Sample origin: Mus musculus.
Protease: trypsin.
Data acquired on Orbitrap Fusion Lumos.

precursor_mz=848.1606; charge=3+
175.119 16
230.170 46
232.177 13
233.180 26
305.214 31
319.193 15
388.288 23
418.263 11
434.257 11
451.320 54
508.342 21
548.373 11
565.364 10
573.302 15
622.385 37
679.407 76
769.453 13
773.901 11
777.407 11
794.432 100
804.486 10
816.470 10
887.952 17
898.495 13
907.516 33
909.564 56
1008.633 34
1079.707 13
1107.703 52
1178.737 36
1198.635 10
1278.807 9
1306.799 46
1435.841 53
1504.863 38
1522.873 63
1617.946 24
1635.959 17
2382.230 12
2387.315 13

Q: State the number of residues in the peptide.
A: Residues: 16.

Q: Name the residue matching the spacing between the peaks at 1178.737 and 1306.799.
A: Gap 128.062: glutamine (Q), residue mass 128.059.

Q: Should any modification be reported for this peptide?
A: Yes, report a TMTpro tag on the N-terminus, a TMTpro tag on K2 and a TMTpro tag on K16.

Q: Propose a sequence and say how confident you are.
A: (tmtpro)-GK(tmtpro)DVVAQESLLDGGNK(tmtpro) - 99%

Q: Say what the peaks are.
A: tag ion at 305.214 | y1 at 451.320 | y2 at 565.364 | y3 at 622.385 | y4 at 679.407 | y5-NH3 at 777.407 | y5 at 794.432 | y6 at 907.516 | b3 at 909.564 | b4 at 1008.633 | a5 at 1079.707 | b5 at 1107.703 | b6 at 1178.737 | a7 at 1278.807 | b7 at 1306.799 | b8 at 1435.841 | b9-H2O at 1504.863 | b9 at 1522.873 | b10-H2O at 1617.946 | b10 at 1635.959

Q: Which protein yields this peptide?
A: Agrin (Agrn, M0QWP1), residues 78 to 93.

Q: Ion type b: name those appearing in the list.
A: b3, b4, b5, b6, b7, b8, b9 and b10.

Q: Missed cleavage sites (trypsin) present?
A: The missed-cleavage count is 1, with no cut after K2.